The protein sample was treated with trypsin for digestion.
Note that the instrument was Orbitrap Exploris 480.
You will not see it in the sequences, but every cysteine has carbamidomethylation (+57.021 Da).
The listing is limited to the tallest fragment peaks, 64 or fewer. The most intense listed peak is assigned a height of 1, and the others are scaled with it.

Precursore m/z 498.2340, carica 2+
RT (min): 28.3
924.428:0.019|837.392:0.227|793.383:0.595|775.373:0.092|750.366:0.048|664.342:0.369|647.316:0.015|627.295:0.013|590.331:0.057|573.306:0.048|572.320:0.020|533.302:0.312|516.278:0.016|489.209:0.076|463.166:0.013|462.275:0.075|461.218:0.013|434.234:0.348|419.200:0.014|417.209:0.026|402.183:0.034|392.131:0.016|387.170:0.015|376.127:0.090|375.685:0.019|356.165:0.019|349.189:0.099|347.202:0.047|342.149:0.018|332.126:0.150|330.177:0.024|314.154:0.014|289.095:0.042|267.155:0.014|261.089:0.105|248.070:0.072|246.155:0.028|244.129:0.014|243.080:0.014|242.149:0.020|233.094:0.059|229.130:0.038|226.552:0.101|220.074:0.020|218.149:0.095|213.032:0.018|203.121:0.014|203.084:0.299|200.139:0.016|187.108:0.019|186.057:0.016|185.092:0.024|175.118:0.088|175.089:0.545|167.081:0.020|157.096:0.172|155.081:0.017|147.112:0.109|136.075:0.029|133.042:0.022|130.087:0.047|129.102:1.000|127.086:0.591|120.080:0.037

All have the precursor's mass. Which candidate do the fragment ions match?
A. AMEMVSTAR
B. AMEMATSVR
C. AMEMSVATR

Candidate A: AMEMVSTAR. Matching b and y ions: 12 for A, 10 for B and 10 for C.

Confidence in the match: near certain, 99%
Annotated peaks: {"175.118": "y1 +R", "246.155": "y2 +A", "347.202": "y3 +T", "434.234": "y4 +S", "533.302": "y5 +V", "267.155": "y5^2", "664.342": "y6 +M", "793.383": "y7 +E", "924.428": "y8 +M", "203.084": "b2 +AM", "332.126": "b3 +E", "463.166": "b4 +M", "229.130": "y2-NH3", "330.177": "y3-NH3", "417.209": "y4-NH3", "516.278": "y5-NH3", "647.316": "y6-NH3", "775.373": "y7-H2O", "175.089": "a2", "187.108": "int. VS", "233.094": "int. ME-CO", "243.080": "int. ME-H2O", "261.089": "int. ME", "392.131": "int. MEM"}